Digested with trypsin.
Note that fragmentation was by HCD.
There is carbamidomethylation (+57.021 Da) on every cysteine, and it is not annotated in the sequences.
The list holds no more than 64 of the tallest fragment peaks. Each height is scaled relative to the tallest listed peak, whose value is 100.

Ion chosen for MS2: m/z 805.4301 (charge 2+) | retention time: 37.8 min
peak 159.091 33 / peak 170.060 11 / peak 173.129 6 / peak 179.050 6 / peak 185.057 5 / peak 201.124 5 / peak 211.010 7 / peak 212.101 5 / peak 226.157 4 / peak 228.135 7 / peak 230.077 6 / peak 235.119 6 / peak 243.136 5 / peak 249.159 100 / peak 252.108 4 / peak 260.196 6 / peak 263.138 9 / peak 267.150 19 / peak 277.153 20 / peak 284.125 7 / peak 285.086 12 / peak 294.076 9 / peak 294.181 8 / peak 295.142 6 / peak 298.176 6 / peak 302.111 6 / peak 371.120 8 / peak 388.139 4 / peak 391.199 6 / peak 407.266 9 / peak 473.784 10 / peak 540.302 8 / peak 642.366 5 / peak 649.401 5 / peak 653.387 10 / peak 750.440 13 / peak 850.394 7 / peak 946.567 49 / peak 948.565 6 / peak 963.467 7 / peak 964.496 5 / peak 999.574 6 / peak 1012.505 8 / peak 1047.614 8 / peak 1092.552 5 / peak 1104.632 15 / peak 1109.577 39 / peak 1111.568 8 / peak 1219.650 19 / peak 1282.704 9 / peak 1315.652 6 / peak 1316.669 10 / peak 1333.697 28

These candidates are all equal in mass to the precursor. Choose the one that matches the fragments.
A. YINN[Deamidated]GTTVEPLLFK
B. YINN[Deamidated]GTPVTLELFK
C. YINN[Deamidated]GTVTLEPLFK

Choice B, YINN[Deamidated]GTPVTLELFK. Count the b and y ions that match: 11 for A, 13 for B and 11 for C.

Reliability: 99%
Identified fragments: 294.181 (y2), 407.266 (y3), 649.401 (y5), 750.440 (y6), 946.567 (y8), 473.784 (y8^2), 1047.614 (y9), 1104.632 (y10), 1219.650 (y11), 1333.697 (y12), 277.153 (b2), 391.199 (b3), 1316.669 (b12), 249.159 (a2), 173.129 (int. VT-28), 201.124 (int. VT), 228.135 (int. IN), 230.077 (int. NN[Deamidated]), 243.136 (int. LE), 298.176 (int. TPV), 540.302 (int. PVTLE), 653.387 (int. PVTLEL)